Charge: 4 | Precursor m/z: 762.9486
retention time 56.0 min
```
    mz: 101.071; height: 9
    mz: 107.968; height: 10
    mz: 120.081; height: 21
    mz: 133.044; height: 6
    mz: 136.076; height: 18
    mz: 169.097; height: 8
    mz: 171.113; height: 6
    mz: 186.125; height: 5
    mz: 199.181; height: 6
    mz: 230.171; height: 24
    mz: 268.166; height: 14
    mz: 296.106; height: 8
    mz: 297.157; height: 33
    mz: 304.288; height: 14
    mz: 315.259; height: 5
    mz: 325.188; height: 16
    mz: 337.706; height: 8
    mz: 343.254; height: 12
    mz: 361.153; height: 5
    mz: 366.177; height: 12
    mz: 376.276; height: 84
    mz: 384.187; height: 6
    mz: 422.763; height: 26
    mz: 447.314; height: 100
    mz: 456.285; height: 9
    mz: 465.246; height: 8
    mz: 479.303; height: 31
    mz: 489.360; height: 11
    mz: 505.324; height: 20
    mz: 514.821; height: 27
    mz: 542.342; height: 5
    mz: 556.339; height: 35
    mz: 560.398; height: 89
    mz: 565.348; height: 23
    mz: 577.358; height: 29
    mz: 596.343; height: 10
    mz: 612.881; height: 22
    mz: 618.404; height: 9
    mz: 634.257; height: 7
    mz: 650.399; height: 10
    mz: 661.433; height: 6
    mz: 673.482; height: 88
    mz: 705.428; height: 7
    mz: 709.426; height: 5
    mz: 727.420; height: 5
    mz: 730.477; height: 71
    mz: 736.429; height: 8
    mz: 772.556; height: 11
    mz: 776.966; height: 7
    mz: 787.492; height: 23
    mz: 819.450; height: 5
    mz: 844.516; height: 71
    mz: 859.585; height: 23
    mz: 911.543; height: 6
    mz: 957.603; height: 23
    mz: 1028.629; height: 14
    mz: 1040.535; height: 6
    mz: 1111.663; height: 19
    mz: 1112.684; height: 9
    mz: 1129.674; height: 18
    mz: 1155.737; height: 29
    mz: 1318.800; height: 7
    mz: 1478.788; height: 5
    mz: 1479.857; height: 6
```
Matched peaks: y1 (376.28), y2 (447.31), y3 (560.40), y4 (673.48), y5 (772.56), y6 (859.59), y9 (1155.74), y10 (1318.80), b1 (343.25), b3 (577.36), b5 (787.49), b6 (844.52), b7 (957.60), b8 (1028.63), b9 (1129.67), b9-H2O (1111.66), a1 (315.26), int(PA) (169.10), int(LG) (171.11), int(PLG) (268.17), int(PAQ) (297.16), int(TVC[Carbamidomethyl]) (361.15), int(PAQS) (384.19), int(PAQSVI) (596.34), imm. Q (101.07), imm. C(cam) (133.04), imm. Y (136.08), tag ion (230.17)
Best match: [TMT6plex]-IAYPLGLATLGATVC[Carbamidomethyl]YPAQSVIIAK[TMT6plex]
Assignment confidence: 99%
Alternative assignments: none
Formula: C136[13C]8H236N30[15N]2O37S
Monoisotopic mass: 3047.7499 Da
Precursor error: +5.0 ppm
Intensity explained: 62%
Bonds covered: 15 of 24
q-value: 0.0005
Order taken from the database: A2-Y3, P4-L5, L10-C15, P17-Q19

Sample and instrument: Sample from Rattus norvegicus. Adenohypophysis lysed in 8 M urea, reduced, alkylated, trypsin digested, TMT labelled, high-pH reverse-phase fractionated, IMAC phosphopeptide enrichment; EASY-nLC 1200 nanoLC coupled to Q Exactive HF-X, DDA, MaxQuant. The sample: material: adenohypophysis; multiplexed conditions: negative control and GnRH (gonadorelin) treated. The enzyme used for digestion was trypsin. Fragmentation technique: HCD.